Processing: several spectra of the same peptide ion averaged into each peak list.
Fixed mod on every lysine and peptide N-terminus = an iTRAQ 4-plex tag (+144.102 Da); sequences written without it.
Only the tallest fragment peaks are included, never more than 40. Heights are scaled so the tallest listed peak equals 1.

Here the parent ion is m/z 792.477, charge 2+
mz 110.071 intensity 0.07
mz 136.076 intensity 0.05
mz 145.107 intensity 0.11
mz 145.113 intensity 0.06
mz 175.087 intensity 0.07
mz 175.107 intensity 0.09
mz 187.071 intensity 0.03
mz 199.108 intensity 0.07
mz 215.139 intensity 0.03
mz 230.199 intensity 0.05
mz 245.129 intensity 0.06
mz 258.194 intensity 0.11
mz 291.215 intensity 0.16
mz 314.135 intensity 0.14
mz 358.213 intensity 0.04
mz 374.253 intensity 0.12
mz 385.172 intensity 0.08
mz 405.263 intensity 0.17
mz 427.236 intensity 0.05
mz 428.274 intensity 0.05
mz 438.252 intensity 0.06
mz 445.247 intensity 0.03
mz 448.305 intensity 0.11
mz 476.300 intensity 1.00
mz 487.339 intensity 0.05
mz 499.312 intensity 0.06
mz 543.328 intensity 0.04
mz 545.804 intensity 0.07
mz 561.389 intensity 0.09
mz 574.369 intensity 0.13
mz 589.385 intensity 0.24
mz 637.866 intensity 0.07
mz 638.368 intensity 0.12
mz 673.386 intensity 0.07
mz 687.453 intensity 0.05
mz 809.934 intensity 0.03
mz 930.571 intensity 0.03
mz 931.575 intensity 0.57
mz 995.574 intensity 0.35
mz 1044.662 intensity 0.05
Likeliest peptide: LFAIPFISLM(+15.99)K (confidence 99%)
PTMs: oxidation on M10 | Chemical formula: C72[13C]6H126N14[15N]2O16S | Theoretical neutral mass: 1582.9400 Da | Matched intensity: 76% | Bond coverage: 7 of 10
Assigned peaks: 145.11 [cleaved tag] | 230.20 [a1] | 245.13 [internal PF] | 258.19 [b1] | 291.22 [y1] | 358.21 [internal IPF] | 374.25 [y2-CH4SO] | 405.26 [b2] | 438.25 [y2] | 445.25 [internal PFIS] | 448.31 [a3] | 476.30 [b3] | 487.34 [y3-CH4SO] | 561.39 [a4] | 574.37 [y4-CH4SO] | 589.39 [b4] | 638.37 [y4] | 687.45 [y5-CH4SO] | 931.58 [y7-CH4SO] | 995.57 [y7] | 1044.66 [y8-CH4SO]

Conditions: The sample was obtained from Plasmodium falciparum. The data were collected using HCD fragmentation.